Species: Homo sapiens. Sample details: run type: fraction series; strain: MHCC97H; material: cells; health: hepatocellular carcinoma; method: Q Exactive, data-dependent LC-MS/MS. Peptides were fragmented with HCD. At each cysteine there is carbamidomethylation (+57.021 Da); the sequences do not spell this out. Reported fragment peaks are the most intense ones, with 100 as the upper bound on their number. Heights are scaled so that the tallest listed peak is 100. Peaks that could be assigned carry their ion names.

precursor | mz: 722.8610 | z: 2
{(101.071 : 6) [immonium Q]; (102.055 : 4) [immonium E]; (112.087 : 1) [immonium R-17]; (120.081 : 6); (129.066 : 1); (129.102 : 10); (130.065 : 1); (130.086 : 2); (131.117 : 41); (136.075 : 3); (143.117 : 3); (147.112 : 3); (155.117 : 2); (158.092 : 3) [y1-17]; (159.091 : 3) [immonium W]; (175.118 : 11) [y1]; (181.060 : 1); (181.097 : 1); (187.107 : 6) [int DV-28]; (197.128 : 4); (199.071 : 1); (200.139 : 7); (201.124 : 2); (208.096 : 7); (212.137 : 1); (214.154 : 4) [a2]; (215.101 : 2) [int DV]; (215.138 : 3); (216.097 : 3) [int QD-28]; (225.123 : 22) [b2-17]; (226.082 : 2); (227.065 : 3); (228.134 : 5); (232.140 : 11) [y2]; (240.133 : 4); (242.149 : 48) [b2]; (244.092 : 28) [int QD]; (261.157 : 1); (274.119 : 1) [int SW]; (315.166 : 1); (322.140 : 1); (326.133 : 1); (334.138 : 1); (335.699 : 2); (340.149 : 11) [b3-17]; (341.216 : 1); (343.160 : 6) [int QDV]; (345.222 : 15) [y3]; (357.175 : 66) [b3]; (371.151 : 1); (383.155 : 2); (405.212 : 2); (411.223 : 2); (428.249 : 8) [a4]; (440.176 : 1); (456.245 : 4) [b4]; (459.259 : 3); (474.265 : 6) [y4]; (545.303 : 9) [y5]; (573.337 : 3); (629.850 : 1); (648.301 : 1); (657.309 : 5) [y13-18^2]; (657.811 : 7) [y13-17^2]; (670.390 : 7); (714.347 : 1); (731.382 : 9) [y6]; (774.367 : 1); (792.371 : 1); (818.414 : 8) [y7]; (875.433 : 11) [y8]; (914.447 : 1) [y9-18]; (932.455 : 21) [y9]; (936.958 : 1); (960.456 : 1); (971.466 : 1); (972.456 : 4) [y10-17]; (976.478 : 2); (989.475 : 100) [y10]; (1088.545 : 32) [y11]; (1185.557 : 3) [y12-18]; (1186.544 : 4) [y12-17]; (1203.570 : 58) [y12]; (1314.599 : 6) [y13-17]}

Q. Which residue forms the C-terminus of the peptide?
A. Arginine [R].

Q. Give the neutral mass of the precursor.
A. Multiplying (m/z − 1.00728) by 2 gives a neutral mass of 1443.707 Da.

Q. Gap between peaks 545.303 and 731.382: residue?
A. The step is 186.079; tryptophan (W) has residue mass 186.079 and matches it.

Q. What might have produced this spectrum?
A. LQDVGGGSWAELGR
Posterior probability: 0.99
Other candidates: -

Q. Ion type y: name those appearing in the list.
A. y1, y2, y3, y4, y5, y6, y7, y8, y9, y10, y11 and y12.

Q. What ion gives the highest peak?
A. m/z 989.475 = y10; the last 10 residues (GGGSWAELGR), charge 1+.